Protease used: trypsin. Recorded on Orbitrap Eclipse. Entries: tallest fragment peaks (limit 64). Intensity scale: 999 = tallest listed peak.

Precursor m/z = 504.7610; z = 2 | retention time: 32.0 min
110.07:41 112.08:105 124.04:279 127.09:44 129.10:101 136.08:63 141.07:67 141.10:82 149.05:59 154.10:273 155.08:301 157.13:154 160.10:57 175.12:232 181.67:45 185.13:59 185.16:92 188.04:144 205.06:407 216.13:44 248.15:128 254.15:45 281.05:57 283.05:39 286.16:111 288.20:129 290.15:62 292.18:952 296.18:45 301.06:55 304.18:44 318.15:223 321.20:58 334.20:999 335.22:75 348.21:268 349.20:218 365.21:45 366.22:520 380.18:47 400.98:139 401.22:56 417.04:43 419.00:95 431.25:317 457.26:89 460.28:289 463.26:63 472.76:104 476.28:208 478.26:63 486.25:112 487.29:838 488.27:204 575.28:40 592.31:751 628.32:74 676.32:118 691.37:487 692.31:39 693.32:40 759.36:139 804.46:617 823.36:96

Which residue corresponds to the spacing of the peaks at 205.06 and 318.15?
Gap: 113.09 | Match: leucine or isoleucine (L/I) | Residue mass: 113.08

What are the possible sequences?
GM[+15.9949]LVSTQTR (confident, 99%)

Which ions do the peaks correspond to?
141.07,b2-CH4SO
175.12,y1
205.06,b2
254.15,b3-CH4SO
290.15,a3
318.15,b3
472.76,p-CH4SO^2+
575.28,y5-NH3
592.31,y5
691.37,y6
804.46,y7